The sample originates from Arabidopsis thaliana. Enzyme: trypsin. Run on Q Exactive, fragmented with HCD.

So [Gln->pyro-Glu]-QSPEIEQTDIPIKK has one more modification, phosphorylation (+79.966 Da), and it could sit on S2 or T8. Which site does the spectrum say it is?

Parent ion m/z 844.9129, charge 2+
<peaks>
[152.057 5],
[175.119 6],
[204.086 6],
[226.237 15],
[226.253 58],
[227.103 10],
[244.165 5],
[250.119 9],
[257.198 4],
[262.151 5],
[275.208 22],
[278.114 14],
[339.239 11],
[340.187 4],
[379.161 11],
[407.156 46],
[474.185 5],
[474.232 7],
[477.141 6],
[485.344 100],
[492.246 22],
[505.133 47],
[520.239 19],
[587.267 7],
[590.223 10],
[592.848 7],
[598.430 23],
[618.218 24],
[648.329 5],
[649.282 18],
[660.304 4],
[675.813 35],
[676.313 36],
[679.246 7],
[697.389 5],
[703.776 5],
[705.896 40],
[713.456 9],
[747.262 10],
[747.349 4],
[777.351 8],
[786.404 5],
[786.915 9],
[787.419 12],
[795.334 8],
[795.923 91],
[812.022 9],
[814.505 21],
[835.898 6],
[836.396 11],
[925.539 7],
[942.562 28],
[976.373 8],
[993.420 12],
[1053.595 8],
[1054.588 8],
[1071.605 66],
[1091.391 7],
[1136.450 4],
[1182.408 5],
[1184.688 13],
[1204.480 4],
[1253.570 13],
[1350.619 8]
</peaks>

The location is S2: [Gln->pyro-Glu]-QS[Phospho]PEIEQTDIPIKK. What is seen for b4 at 505.133, y12++ at 705.896 and y9 at 1071.605 fits S2 and does not fit T8.

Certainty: 99%
Annotated peaks: 227.103 [internal PE], 257.198 [y2-H2O], 275.208 [y2], 278.114 [b3-H3PO4], 339.239 [internal PIK], 340.187 [internal PEI], 407.156 [b4-H3PO4], 474.185 [internal EQTD], 477.141 [a4], 485.344 [y4], 505.133 [b4], 520.239 [b5-H3PO4], 590.223 [a5], 592.848 [y10++], 598.430 [y5], 618.218 [b5], 649.282 [b6-H3PO4], 697.389 [y12-NH3++], 705.896 [y12++], 713.456 [y6], 747.262 [b6], 795.923 [p-H3PO4++], 814.505 [y7], 835.898 [p-H2O++], 836.396 [p-NH3++], 925.539 [y8-NH3], 942.562 [y8], 976.373 [b8], 993.420 [b9-H3PO4], 1053.595 [y9-H2O], 1054.588 [y9-NH3], 1071.605 [y9], 1091.391 [b9], 1184.688 [y10], 1204.480 [b10]